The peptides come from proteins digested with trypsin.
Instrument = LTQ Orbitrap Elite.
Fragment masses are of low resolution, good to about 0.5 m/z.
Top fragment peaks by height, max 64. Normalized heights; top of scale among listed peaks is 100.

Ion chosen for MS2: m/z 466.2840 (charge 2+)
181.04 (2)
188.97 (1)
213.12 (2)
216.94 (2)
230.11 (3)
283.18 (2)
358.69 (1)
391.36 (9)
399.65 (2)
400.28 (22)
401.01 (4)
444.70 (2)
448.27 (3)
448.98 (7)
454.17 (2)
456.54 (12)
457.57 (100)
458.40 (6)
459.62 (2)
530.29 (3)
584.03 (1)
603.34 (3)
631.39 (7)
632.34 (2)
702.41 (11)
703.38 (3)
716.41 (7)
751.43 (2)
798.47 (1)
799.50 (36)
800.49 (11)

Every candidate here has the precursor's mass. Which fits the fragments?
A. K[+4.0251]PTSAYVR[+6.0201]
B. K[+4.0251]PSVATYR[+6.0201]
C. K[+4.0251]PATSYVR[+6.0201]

C, namely K[+4.0251]PATSYVR[+6.0201].

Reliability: 99%
Peak labels:
530.29 y4
631.39 y5
702.41 y6
799.50 y7
400.28 y7²⁺
230.11 b2
751.43 b7
391.36 y7-H2O²⁺
213.12 b2-NH3
283.18 b3-H2O
457.57 p-H2O²⁺
632.34 y5 isotope
703.38 y6 isotope
800.49 y7 isotope